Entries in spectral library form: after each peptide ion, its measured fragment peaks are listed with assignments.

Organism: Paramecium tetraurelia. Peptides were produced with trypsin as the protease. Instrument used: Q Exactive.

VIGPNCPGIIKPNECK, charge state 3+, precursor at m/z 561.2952
102.056  35 = E immonium
103.041  549
104.060  171
110.073  91
120.082  289
122.081  374
127.088  322
129.103  722 = y1-H2O
130.080  109
131.063  28
133.087  531
136.077  284
140.648  19
143.118  28
144.064  48
147.113  181 = y1
155.082  234
157.134  391
165.103  21
169.133  29
170.115  22
173.044  30
175.119  43
177.113  132
185.166  999 = a2
191.092  35
197.076  48
201.123  94
202.064  22
212.104  140
213.161  242 = b2
218.060  47
225.070  28
233.164  99
250.121  194 = y2
251.073  473
253.094  117
261.157  33
262.141  134
267.075  67
268.172  52
269.116  43
289.045  101
311.031  438
315.124  137
333.010  50
341.147  60 = int(PNE)
344.140  131
355.104  100
372.132  199 = int(GPNC)
381.250  97 = int(PGII)
385.462  30
471.570  92 = y13(3+)
481.203  48
493.207  48 = y4
509.350  41
533.292  41
549.802  390 = y10(2+)
572.247  33 = y5-H2O
590.261  650 = y5
601.311  61 = y11(2+)
607.223  56
631.344  51
658.330  161 = y12(2+)
668.320  34
698.849  35
706.851  54 = y13(2+)
718.352  266 = y6
726.858  44 = y14-NH3(2+)
732.068  68
735.364  388 = y14(2+)
758.417  53
774.444  34
831.443  194 = y7
849.481  38
859.459  144
879.473  93
972.532  37
1001.538  115 = y9
1098.600  712 = y10
1315.649  45 = y12
How sure: 99%

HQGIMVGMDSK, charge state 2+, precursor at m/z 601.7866
101.094  51
104.054  196 = M immonium
110.072  999 = H immonium
119.050  25
122.080  26
129.103  867 = y1-H2O
130.086  164 = y1-NH3
136.076  425
138.067  51
147.112  263 = y1
155.093  296
181.068  55
186.088  23 = int(QG)
199.108  36
201.102  85
203.090  56
215.140  24
216.133  91 = y2-H2O
221.104  42
225.101  60
226.120  49
229.080  58
231.080  48
234.145  411 = y2
236.066  35
244.128  45
247.093  57
248.114  82 = b2-H2O
249.099  246 = b2-NH3
251.078  210
253.093  227
262.139  230
266.124  345 = b2
288.108  40
289.045  232
292.166  55
299.172  67 = int(QGI)
302.153  60 = int(GIM)
304.107  38
305.141  26
310.173  26
323.147  62 = b3
331.160  26 = y3-H2O
337.188  42
349.171  131 = y3
350.145  33
359.154  33
368.123  97
377.167  64
403.164  49 = int(VGMD)
407.190  43
408.236  59 = a4
413.185  35
436.229  99 = b4
449.691  98
474.184  42
480.210  77 = y4
481.201  38
492.193  69
496.212  27
516.257  31
519.220  33 = y5-H2O
522.201  56
524.259  33
534.203  28
537.234  275 = y5
540.171  42
567.272  102 = b5
569.282  24
584.267  124
589.217  67
592.778  45 = precursor-H2O(2+)
596.229  42
607.220  183
636.297  144 = y6
659.277  51
666.337  73 = b6
688.300  27
713.773  26
717.303  30
723.358  82 = b7
735.315  62
752.263  26
767.338  181 = y7
813.312  36
831.328  61
854.403  30 = b8
880.413  29
887.378  31
898.377  43
919.430  32 = y9-H2O
934.393  39
937.447  370 = y9
946.349  37
969.426  123 = b9
1013.410  35
1047.495  38 = y10-H2O
1048.481  142 = y10-NH3
1056.438  35
1065.506  99 = y10
How sure: 99%

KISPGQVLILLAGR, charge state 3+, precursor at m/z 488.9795
101.072  37 = Q immonium
104.054  152
109.103  37
120.082  46
121.102  57
122.082  393
129.103  394
133.087  708
136.077  132
142.106  62
145.087  69
147.114  62
149.025  211
156.057  94
157.090  48
158.111  170
163.077  55
170.117  175
172.135  60
175.120  177 = y1
177.113  282
199.182  157
210.112  70
213.146  216
221.156  76
225.082  41
227.176  75
232.141  71 = y2
239.091  133
240.113  40
244.130  43
249.068  65
251.071  686
272.076  149
274.216  52
275.198  82
276.206  52
277.217  77
283.141  131 = int(PGQ)
286.151  67 = y3-NH3
292.228  361
293.232  566
301.138  539
303.172  365
310.181  174
312.258  52
330.206  276
332.221  53
333.011  182
352.248  60
354.180  86
359.032  42
382.210  155 = int(PGQV)
410.197  660
413.267  726
416.262  629 = y4
418.998  76
426.194  247
469.242  68
483.295  55 = b5
529.347  999 = y5
611.353  469 = b6
642.429  928 = y6
682.438  69
710.418  667 = b7
755.515  303 = y7
823.497  367 = b8
849.338  63
936.591  90 = b9
946.352  56
How sure: 99%

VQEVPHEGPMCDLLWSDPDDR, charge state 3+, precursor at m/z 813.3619
101.072  15 = Q immonium
110.073  47 = H immonium
117.100  105
120.081  34
122.072  38
129.103  17
130.070  63
132.082  40
136.077  14
141.103  12
147.114  34
159.092  280 = W immonium
175.120  198 = y1
185.165  12
187.145  12
194.082  15 = y3-H2O(2+)
199.179  52 = int(LL-CO)
201.125  35
207.125  15 = int(PH-CO)
211.108  88 = b2-NH3
219.114  17
227.177  16 = int(LL)
228.134  227 = b2
228.583  10
229.110  30
235.120  93 = int(PH)
239.115  11
241.082  11
258.109  54 = int(QE)
260.201  15
272.177  20 = int(LW-CO)
274.118  11 = int(WS)
286.155  12
290.147  417 = y2
296.197  12
300.171  18 = int(LW)
318.181  12
328.115  10 = int(DPD)
339.164  14 = b3-H2O
342.206  16
352.124  18
355.071  56
357.177  168 = b3
364.163  34 = int(PHE)
373.282  19
376.192  11
389.139  13
428.255  13
437.189  66
445.687  13 = y7(2+)
447.222  86
456.246  33 = b4
465.283  15
485.201  48 = y4-NH3
502.227  999 = y4
504.322  35
532.319  12
547.742  11
560.308  17
574.269  14
592.271  14
603.239  38
612.244  49
617.253  127 = y5
649.273  12 = int(PHEGPM)
653.273  14 = b12-NH3(2+)
654.789  17
660.282  36
661.782  107 = b12(2+)
668.784  21
704.284  474 = y6
716.317  17
817.363  16
819.399  18 = b7
826.380  15
867.312  172
872.357  18 = y7-H2O
876.418  22 = b8
890.365  696 = y7
952.405  17
961.501  84
966.376  41
980.395  112
991.922  61 = y17(2+)
992.437  26
1003.444  165 = y8
1079.458  20
1093.473  80
1095.420  167
1116.530  18 = y9
1207.495  41
1322.553  162 = b12
1435.619  104 = b13
1548.697  94
How sure: 99%